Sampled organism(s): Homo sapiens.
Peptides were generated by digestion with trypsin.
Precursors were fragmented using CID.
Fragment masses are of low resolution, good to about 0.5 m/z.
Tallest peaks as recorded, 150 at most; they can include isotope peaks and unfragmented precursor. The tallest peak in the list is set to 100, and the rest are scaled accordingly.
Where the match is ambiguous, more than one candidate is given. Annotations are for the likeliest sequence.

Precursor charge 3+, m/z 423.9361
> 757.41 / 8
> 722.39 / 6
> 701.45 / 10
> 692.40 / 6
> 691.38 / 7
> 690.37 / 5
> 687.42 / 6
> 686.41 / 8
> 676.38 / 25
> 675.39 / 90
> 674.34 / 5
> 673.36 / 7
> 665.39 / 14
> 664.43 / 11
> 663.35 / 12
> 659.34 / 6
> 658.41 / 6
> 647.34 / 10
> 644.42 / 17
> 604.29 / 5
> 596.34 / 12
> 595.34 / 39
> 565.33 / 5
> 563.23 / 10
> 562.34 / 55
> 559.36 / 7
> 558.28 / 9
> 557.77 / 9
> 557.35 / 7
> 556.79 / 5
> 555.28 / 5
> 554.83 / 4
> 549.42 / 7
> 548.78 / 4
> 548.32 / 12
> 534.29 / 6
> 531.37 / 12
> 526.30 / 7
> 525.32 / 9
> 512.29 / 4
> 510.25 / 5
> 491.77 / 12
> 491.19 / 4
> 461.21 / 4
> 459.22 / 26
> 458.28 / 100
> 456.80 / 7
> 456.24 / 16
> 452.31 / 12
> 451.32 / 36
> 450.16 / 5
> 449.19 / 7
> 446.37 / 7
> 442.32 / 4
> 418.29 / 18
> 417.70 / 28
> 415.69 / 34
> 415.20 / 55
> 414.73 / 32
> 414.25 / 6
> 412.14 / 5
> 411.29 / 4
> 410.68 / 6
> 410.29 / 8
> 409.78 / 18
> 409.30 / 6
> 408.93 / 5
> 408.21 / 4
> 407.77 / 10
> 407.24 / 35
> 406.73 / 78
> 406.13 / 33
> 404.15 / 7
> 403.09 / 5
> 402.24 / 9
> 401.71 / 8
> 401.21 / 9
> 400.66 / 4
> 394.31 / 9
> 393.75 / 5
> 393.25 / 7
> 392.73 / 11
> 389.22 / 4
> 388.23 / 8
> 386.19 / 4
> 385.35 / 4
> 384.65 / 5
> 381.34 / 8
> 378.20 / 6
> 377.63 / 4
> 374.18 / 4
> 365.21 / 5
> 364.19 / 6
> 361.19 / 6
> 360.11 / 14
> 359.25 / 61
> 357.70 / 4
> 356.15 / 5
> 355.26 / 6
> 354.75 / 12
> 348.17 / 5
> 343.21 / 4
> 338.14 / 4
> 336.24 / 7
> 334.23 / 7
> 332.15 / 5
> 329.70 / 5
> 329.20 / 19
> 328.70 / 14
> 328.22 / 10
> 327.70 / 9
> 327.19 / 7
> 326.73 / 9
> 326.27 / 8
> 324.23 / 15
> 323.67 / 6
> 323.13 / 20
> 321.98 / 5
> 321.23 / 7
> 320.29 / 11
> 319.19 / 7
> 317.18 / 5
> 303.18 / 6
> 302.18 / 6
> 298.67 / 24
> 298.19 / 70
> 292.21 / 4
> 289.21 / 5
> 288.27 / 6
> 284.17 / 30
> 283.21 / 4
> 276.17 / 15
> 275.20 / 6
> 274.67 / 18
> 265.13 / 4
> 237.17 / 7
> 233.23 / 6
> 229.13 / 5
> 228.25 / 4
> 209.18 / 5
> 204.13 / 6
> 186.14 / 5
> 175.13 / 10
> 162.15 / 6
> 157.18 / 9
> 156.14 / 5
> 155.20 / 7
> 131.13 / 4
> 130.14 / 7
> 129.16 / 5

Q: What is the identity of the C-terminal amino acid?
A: The residue is arginine (R).

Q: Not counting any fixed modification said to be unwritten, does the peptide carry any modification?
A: Yes. The peptide carries the following: a TMTpro tag on the N-terminus.

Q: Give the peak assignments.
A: y1+ +R = 175.13 | y2+ +I = 288.27 | y3+ +A = 359.25 | y4+ +V = 458.28 | y5+ +H = 595.34 | y5++ = 298.19 | y6++ +L = 354.75 | b3+ +[+304.2071]-SGL = 562.34 | b4+ +L = 675.39 | b5++ +H = 406.73 | b6++ +V = 456.24 | b7++ +A = 491.77 | b8++ +I = 548.32 | y3+ isotope = 360.11 | y4+ isotope = 459.22 | b3+ isotope = 563.23 | y5+ isotope = 596.34 | b4+ isotope = 676.38

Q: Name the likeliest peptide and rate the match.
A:
* [+304.2071]-SGLLHVAIR (prob. 99%)

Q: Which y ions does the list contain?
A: y1, y2, y3, y4, y5 and y6.

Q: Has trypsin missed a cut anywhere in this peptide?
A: None were missed.